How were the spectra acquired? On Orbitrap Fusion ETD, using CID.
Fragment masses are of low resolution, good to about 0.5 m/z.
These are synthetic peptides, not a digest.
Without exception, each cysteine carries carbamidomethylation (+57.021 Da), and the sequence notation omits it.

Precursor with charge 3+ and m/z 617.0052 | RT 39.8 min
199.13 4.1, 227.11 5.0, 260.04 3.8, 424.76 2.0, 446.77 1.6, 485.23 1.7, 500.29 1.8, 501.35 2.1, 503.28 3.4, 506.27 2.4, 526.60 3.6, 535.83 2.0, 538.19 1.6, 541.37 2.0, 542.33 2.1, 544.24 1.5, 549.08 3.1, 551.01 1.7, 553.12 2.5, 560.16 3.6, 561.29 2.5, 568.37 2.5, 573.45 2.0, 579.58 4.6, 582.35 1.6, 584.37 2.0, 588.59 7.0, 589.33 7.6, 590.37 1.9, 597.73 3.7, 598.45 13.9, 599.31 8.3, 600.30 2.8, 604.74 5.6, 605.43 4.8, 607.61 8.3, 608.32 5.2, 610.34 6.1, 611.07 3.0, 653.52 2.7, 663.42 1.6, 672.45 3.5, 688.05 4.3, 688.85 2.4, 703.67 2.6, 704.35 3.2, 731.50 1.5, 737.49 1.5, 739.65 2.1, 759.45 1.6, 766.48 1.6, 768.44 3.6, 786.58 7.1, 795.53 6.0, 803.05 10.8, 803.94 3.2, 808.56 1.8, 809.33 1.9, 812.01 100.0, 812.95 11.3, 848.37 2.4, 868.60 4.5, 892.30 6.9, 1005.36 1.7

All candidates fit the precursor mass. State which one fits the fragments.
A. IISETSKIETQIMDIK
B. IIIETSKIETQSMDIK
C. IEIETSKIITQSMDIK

Answer: A, IISETSKIETQIMDIK. b and y ions matched to peaks: 16 for A, 8 for B and 9 for C.

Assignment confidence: confident, 99%
Labelled peaks: a2 at 199.13; b2 at 227.11; b9++ at 501.35; y4 at 506.27; y11++ at 653.52; b12++ at 672.45; y13++ at 768.44; b14++ at 795.53; y14-H2O++ at 803.05; y14++ at 812.01; y7 at 848.37; y15++ at 868.60